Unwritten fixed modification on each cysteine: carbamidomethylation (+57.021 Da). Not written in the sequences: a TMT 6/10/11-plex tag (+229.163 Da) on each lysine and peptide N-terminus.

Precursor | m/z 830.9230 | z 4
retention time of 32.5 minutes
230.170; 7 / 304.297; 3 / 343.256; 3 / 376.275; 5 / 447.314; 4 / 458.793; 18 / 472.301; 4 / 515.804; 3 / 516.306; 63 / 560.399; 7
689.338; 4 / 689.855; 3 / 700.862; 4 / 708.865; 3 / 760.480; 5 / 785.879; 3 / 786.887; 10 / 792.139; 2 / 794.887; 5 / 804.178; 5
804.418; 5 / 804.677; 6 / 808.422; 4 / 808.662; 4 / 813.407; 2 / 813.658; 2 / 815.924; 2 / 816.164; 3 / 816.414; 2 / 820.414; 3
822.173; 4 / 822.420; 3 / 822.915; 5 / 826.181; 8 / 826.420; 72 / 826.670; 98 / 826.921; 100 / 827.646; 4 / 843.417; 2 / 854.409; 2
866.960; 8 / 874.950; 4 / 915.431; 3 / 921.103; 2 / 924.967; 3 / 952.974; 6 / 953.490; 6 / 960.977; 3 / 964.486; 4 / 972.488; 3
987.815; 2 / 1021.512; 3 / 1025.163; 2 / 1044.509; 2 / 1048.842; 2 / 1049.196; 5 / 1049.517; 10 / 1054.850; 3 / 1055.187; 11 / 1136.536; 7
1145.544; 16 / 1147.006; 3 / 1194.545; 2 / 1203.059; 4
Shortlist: none found
Neutral mass: 3319.663 Da

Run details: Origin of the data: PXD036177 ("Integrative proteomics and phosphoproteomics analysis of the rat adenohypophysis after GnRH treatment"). The sample analysed here came from Rattus norvegicus. Sample details: material: adenohypophysis; multiplexed conditions: negative control and GnRH (gonadorelin) treated. The protease here was trypsin. Instrument used: Q Exactive HF. Fragmentation used: HCD.